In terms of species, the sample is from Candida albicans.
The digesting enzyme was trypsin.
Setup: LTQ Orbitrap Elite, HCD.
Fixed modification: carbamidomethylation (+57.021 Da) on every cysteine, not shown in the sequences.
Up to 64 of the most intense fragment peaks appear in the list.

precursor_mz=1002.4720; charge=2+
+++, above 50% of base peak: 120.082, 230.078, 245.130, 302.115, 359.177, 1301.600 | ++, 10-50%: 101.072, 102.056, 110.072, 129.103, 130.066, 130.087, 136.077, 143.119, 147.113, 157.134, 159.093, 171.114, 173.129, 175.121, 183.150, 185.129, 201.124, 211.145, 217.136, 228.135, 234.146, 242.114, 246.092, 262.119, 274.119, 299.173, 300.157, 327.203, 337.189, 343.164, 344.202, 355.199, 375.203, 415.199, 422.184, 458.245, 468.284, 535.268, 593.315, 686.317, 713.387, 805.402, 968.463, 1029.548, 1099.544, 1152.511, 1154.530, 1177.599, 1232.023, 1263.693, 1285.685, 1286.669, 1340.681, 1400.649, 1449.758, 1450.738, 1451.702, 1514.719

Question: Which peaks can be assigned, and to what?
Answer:
y1+	175.121
y3+	422.184
y4+	535.268
y7+	805.402
y8+	968.463
y10+	1154.530
y11+	1301.600
y13+	1514.719
b2+	230.078
b3+	343.164
b6-NH3+	686.317
internal-NVI	327.203
internal-NLF	375.203
immonium E	102.056
immonium F	120.082
immonium Y	136.077

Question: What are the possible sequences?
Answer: DNLFNVFGEYGNVISCR
Confidence in the match: high, 99%

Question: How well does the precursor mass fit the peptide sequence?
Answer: +4.4 ppm, based on a calculated m/z of 1002.4676.

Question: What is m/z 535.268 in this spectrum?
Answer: The peak at m/z 535.268 is assigned to y4+, which represents the last 4 residues (ISCR), charge 1+.

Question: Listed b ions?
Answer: b2 and b3.

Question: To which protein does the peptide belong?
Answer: RRM domain-containing protein (CAALFM_C100160CA, Q5AB84), residues 284 to 300.